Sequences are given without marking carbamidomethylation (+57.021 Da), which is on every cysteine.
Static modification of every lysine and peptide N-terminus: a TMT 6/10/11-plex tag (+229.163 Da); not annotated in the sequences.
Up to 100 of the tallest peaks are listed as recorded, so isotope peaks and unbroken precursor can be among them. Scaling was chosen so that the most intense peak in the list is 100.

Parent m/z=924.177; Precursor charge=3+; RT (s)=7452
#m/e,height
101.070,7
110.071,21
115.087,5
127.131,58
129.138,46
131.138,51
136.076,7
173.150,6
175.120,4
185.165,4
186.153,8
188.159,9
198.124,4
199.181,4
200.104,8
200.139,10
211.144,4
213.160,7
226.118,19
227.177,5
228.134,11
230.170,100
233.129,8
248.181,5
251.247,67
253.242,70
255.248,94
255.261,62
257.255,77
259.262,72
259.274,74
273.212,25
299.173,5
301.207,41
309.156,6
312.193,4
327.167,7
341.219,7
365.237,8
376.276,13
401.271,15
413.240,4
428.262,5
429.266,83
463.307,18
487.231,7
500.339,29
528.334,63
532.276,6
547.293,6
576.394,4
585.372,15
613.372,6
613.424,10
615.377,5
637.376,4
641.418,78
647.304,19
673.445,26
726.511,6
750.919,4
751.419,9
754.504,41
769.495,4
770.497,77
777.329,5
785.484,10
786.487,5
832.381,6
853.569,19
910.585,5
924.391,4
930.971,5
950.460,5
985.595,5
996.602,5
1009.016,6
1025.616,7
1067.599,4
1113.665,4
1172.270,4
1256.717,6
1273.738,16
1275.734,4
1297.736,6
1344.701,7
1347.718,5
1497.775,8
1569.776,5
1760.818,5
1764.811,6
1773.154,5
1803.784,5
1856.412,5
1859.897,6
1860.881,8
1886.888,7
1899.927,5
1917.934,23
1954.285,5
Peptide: AQVLIVGDEDNNPYSRPPLSK
Certainty: 0.99
Other contenders: none
Mods: only the fixed ones | Elemental formula: C117[13C]8H202N30[15N]2O38 | Explained intensity: 51% | Backbone bonds with an ion: 15 of 20 | Protein: Programmed cell death 8 (Apoptosis-inducing factor) (MGAL_10B028002, A0A8B6HPJ4) | Protein positions: 187-207 | Protein's organism: Mytilus galloprovincialis
Peak assignments: 376.276 [y1]; 463.307 [y2]; 576.394 [y3]; 673.445 [y4]; 770.497 [y5]; 1273.738 [y9]; 637.376 [y9++]; 751.419 [y11++]; 930.971 [y14++]; 1917.934 [y15]; 1009.016 [y16++]; 301.207 [b1]; 429.266 [b2]; 528.334 [b3]; 641.418 [b4]; 754.504 [b5]; 853.569 [b6]; 910.585 [b7]; 1025.616 [b8]; 1497.775 [b12]; 996.602 [y7-NH3]; 1256.717 [y9-NH3]; 1899.927 [y15-H2O]; 273.212 [a1]; 401.271 [a2]; 500.339 [a3]; 613.424 [a4]; 726.511 [a5]; 341.219 [int QVL]; 101.070 [imm. Q]; 136.076 [imm. Y]; 230.170 [whole tag]; 127.131 [reporter]; 129.138 [reporter]; 131.138 [reporter]

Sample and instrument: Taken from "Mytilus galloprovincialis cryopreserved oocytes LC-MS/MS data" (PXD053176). Sample: Mytilus galloprovincialis. Recorded for this sample: material: oocytes; multiplexed conditions: seawater control, DMSO 1.5 M, ethylene glycol 1.5 M, each cryoprotectant with flash freezing or monitored slow freezing; fraction: 5. The peptides result from digestion with trypsin. Instrument = LTQ Orbitrap Elite.